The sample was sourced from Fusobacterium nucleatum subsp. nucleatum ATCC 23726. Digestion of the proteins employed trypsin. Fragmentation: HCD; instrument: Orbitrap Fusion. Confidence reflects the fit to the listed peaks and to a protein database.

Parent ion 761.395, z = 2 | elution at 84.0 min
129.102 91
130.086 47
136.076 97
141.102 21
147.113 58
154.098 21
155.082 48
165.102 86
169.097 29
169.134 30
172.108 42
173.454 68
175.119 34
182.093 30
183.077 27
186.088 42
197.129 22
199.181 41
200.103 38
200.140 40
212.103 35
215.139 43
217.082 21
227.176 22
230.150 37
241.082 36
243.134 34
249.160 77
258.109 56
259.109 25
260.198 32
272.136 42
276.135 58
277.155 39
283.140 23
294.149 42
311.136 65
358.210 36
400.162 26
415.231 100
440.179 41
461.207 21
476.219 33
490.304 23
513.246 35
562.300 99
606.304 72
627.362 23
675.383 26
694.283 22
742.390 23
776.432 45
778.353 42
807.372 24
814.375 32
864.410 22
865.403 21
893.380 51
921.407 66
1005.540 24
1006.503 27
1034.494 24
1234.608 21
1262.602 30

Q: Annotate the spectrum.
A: 129.102: y1-H2O, 130.086: y1-NH3, 147.113: y1, 259.109: b2-NH3, 276.135: b2, 358.210: y3, 415.231: y4, 562.300: y5, 675.383: y6, 776.432: y7

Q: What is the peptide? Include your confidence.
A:
- FQENNLTIFGPNK [90%]